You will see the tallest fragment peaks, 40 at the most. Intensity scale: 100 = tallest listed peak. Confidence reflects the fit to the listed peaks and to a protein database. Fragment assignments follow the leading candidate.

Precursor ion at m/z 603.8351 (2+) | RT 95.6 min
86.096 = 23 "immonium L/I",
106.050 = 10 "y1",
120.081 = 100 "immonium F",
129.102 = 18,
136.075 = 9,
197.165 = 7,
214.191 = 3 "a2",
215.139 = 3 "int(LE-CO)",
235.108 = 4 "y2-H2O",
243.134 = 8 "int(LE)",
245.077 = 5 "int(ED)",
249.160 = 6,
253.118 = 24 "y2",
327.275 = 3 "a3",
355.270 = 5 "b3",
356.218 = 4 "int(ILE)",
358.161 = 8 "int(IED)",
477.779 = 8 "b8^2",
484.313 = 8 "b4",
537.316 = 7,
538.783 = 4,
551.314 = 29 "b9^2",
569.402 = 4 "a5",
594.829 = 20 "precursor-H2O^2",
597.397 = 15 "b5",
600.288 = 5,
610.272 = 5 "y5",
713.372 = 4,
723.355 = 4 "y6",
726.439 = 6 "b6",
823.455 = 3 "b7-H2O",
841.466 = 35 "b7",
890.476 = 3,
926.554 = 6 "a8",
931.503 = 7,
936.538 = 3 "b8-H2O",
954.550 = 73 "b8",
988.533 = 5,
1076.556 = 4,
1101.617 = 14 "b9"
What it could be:
1) KILEIEDLFS, firm
Modifications: none
Calculated mass: 1205.6544 Da
Mass error: +1.1 ppm
Share of listed intensity explained: 85%
Taxon: Homo sapiens

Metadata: The sample was sourced from Homo sapiens. Measurement was carried out with no protease digestion. For these measurements the instrument was Orbitrap Fusion and fragmentation was done by HCD.